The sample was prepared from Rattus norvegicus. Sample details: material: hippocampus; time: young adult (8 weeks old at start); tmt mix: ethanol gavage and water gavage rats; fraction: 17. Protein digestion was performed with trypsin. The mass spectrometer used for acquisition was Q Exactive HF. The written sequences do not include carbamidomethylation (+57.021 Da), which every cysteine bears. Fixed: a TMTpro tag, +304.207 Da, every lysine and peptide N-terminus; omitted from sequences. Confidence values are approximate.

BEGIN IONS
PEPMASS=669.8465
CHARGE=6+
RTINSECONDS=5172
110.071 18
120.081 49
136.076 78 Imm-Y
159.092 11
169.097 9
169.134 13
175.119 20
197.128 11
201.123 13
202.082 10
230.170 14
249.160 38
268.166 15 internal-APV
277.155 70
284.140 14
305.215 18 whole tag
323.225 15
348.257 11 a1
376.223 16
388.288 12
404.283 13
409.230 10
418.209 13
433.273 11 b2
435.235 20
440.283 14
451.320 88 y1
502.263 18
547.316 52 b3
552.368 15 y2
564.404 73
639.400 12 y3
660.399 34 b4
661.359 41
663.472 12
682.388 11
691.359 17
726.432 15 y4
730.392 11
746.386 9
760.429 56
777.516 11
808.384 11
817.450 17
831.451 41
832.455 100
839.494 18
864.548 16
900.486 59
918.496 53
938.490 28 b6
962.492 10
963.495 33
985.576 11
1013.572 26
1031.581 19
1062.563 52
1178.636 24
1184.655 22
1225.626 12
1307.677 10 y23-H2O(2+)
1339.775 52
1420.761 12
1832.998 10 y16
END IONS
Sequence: AGNLYDISEDNSLQELDQPAAPVAVTSNASSTK
Estimated probability: 90%
Intensity explained: 24%; Protein's organism: Rattus norvegicus; Order not fixed by the main ion series: A1-G2, Y5-D6, I7-D17, Q18-A29